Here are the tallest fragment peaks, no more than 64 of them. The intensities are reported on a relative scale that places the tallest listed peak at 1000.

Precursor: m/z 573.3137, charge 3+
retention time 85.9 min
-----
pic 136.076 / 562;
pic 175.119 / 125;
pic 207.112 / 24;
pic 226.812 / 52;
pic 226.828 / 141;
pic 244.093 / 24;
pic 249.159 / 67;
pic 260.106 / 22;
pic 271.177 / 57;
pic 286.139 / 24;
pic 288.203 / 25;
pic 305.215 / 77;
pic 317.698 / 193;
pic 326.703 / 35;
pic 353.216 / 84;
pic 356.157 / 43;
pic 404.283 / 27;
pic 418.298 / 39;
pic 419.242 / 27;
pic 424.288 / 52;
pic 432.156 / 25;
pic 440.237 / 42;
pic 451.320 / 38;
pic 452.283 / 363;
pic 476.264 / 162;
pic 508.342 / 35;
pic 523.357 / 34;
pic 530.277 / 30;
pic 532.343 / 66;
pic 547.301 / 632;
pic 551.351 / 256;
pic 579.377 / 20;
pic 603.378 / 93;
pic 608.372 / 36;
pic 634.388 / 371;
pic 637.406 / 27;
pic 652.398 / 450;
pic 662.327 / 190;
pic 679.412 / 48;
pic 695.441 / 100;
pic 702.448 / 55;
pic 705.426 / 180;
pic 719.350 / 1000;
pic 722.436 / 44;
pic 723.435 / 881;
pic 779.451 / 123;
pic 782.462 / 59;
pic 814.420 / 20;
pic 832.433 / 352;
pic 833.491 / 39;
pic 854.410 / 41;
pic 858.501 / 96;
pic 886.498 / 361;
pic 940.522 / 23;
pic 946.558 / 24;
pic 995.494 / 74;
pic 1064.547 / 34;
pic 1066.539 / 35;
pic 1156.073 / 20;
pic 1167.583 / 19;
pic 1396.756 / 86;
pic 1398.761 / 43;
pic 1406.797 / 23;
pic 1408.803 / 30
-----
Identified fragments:
mz,ion
175.119,y1 +R
288.203,y2 +L
419.242,y3 +M
476.264,y4 +G
547.301,y5 +A
662.327,y6 +D
719.350,y7 +G
832.433,y8 +L
995.494,y9 +Y
1066.539,y10 +A
1167.583,y11 +T
452.283,b1 +(+304.21)-F
551.351,b2 +V
652.398,b3 +T
723.435,b4 +A
886.498,b5 +Y
271.177,y2-NH3
530.277,y5-NH3
814.420,y8-H2O
634.388,b3-H2O
705.426,b4-H2O
424.288,a1
523.357,a2
695.441,a4
858.501,a5
244.093,GDA internal
260.106,AGM internal
286.139,LGD internal
136.076,imm. Y
305.215,cleaved tag
Likeliest peptide: (+304.21)-FVTAYLGDAGMLR (99%)
Elemental formula: C72[13C]7H125N17[15N]2O21S | Precursor error: -0.1 ppm | Matched intensity: 79% | Cleavages seen: 12 of 12 | Measured neutral mass: 1716.919 Da | Order not fixed by the main ion series: none

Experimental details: The proteins were cleaved with trypsin. MS/MS acquired on Orbitrap Fusion Lumos.